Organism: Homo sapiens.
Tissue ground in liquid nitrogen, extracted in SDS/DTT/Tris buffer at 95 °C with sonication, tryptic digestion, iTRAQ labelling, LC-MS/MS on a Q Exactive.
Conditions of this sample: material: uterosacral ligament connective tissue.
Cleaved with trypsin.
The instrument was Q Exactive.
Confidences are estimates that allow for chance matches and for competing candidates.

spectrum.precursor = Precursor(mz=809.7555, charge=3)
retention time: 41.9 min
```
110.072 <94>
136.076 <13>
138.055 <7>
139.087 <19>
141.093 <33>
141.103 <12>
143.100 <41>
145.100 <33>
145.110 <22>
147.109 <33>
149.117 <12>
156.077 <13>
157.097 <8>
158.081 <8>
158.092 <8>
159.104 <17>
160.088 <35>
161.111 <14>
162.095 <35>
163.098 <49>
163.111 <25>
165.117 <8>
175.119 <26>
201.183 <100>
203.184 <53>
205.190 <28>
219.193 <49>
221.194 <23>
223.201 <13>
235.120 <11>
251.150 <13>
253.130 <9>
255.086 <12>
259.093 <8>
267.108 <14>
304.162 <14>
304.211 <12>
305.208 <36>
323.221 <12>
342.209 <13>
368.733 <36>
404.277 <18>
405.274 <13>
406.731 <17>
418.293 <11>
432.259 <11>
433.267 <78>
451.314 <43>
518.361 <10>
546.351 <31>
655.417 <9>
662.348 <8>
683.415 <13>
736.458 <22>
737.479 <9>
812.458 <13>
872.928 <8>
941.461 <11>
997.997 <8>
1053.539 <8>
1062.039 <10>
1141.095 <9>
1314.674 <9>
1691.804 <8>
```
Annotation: {"110.072": "H immonium", "136.076": "Y immonium", "304.211": "y2^2", "342.209": "b3^2", "368.733": "y3^2", "405.274": "a1", "406.731": "b4^2", "433.267": "b1", "451.314": "y1", "518.361": "a2", "546.351": "b2", "655.417": "a3", "662.348": "y8^2", "683.415": "b3", "736.458": "y3", "812.458": "b4", "872.928": "y11^2", "941.461": "y12^2", "997.997": "y13^2", "1691.804": "b11"}
Peptide: [+304.2054]-QLHEYETELEDERK[+304.2054] [firm, 99%]
Calculated monoisotopic mass: 2426.2539 Da
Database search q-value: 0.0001
Organism: Homo sapiens
Measured neutral mass: 2426.245 Da